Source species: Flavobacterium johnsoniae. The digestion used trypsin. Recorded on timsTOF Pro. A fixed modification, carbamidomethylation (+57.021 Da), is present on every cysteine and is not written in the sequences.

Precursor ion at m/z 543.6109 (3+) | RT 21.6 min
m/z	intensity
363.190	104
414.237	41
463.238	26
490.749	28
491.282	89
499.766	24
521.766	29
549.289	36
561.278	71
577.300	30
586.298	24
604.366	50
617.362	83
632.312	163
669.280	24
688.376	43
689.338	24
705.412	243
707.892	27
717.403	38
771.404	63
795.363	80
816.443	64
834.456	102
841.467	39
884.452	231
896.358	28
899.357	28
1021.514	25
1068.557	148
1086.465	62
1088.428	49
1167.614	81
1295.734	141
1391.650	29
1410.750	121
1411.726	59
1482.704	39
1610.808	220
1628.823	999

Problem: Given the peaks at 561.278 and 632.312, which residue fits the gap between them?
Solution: A residue mass of 71.037, that of alanine (A), matches the observed gap of 71.034.

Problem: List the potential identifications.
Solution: SMDKVAYETLKTDK 0.99

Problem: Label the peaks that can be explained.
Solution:
1628.823 → parent
705.412 → y(6)
632.312 → b(6)
1068.557 → y(9)
1295.734 → y(11)
1410.750 → y(12)
363.190 → y(3)
834.456 → y(7)
491.282 → y(4)
1167.614 → y(10)
795.363 → b(7)
561.278 → b(5)
816.443 → y(7)-H2O
771.404 → y(13)²⁺
604.366 → y(5)
688.376 → y(6)-NH3
414.237 → internal DKVA
1482.704 → b(13)
490.749 → y(8)-NH3²⁺